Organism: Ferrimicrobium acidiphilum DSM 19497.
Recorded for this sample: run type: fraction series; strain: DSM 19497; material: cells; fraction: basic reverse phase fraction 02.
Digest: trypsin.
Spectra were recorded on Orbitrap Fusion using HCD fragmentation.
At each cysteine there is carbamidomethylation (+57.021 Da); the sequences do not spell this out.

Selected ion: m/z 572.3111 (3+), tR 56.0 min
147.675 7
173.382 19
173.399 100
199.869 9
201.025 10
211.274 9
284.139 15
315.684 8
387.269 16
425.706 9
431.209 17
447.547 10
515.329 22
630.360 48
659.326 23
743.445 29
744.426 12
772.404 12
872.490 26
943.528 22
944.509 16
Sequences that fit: {"IDPWFLAEIDQIVR": "confident, 99%"}
Elemental formula: C81H123N19O22 | Calculated monoisotopic mass: 1713.9090 Da | Matched intensity: 54% | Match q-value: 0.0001 | Source protein: Carbamoyl phosphate synthase large chain (carB, A0A0D8FSU5) | Protein's organism: Ferrimicrobium acidiphilum | Order not fixed by the main ion series: I1-F5, I12-R14
Peak identities:
284.139 → int(PW)
315.684 → y5^2
387.269 → y3
431.209 → int(PWF)
515.329 → y4
630.360 → y5
659.326 → b5
743.445 → y6
772.404 → b6
872.490 → y7
943.528 → y8